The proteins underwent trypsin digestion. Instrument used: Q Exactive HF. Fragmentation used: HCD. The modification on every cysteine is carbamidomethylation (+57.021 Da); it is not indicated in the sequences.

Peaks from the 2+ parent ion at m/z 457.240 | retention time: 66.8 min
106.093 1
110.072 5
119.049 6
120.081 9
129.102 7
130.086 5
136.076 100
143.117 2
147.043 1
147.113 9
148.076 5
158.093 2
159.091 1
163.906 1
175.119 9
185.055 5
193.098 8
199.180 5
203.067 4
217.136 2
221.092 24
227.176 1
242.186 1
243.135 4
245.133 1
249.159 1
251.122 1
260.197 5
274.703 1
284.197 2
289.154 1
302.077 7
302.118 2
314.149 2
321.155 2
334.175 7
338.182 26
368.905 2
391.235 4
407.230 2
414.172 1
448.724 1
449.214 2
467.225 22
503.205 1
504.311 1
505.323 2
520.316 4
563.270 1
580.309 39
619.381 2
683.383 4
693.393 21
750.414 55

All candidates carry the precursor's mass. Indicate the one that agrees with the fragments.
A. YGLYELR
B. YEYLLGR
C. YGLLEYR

C: YGLLEYR. For the b and y ions, the match counts are 6 for A, 2 for B and 8 for C.

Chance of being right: 90%
Ion assignments:
Imm-Y: 136.076
y(1)-NH3: 158.093
y(1): 175.119
a(2): 193.098
LL-CO internal: 199.180
b(2): 221.092
LL internal: 227.176
LE internal: 243.135
GLL internal: 284.197
y(2)-NH3: 321.155
b(3): 334.175
y(2): 338.182
y(3)-H2O: 449.214
y(3): 467.225
y(4): 580.309
y(5): 693.393
y(6): 750.414